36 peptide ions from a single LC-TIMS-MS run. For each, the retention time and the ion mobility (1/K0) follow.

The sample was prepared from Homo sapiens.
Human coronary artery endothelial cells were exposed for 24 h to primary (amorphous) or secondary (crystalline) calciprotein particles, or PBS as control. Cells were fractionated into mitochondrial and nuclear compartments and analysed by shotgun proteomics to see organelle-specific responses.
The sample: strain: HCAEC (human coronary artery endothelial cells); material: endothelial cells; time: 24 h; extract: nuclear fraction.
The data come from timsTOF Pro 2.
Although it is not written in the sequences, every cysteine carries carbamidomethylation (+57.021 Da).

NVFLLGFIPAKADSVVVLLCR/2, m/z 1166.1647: 52.3 min, 1/K0 1.311
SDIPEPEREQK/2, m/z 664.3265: 9.1 min, 1/K0 0.947
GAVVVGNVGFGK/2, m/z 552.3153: 24.1 min, 1/K0 0.884
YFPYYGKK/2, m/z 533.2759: 13.3 min, 1/K0 0.877
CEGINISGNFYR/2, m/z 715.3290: 28.1 min, 1/K0 0.983
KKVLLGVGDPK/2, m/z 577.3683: 10.1 min, 1/K0 0.917
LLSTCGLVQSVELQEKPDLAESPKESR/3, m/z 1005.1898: 35.3 min, 1/K0 1.159
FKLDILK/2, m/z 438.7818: 27.3 min, 1/K0 0.840
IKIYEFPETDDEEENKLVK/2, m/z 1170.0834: 29.3 min, 1/K0 1.242
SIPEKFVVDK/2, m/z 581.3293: 17.0 min, 1/K0 0.897
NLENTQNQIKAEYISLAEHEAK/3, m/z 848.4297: 31.5 min, 1/K0 1.071
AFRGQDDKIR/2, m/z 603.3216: 7.3 min, 1/K0 0.924
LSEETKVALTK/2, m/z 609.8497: 11.8 min, 1/K0 0.941
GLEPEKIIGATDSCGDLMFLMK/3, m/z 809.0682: 47.2 min, 1/K0 0.933
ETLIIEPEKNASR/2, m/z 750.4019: 16.9 min, 1/K0 1.010
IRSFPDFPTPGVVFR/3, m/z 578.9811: 42.2 min, 1/K0 0.784
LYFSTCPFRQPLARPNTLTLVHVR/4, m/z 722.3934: 38.3 min, 1/K0 0.964
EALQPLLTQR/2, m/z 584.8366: 24.4 min, 1/K0 0.894
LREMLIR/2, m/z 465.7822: 14.4 min, 1/K0 0.841
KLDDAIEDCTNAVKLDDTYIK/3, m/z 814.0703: 32.1 min, 1/K0 0.951
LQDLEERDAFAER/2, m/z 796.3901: 18.5 min, 1/K0 1.040
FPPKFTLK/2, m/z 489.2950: 22.5 min, 1/K0 0.839
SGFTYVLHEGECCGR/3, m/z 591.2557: 21.4 min, 1/K0 0.831
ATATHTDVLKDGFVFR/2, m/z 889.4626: 26.6 min, 1/K0 1.144
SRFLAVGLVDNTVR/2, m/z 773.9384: 30.9 min, 1/K0 1.035
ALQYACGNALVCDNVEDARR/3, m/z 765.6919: 24.0 min, 1/K0 0.951
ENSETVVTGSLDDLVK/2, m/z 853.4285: 36.9 min, 1/K0 1.081
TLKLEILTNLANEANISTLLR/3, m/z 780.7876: 51.4 min, 1/K0 0.951
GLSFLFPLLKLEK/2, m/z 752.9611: 50.9 min, 1/K0 1.112
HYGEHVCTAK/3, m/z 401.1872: 6.6 min, 1/K0 0.779
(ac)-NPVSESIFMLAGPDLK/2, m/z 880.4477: 30.6 min, 1/K0 1.123
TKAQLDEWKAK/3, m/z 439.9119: 9.1 min, 1/K0 0.763
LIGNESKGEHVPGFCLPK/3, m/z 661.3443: 24.5 min, 1/K0 0.970
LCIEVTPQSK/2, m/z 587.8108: 20.3 min, 1/K0 0.889
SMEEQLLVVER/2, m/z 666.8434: 30.4 min, 1/K0 0.958
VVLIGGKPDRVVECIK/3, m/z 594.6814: 23.9 min, 1/K0 0.903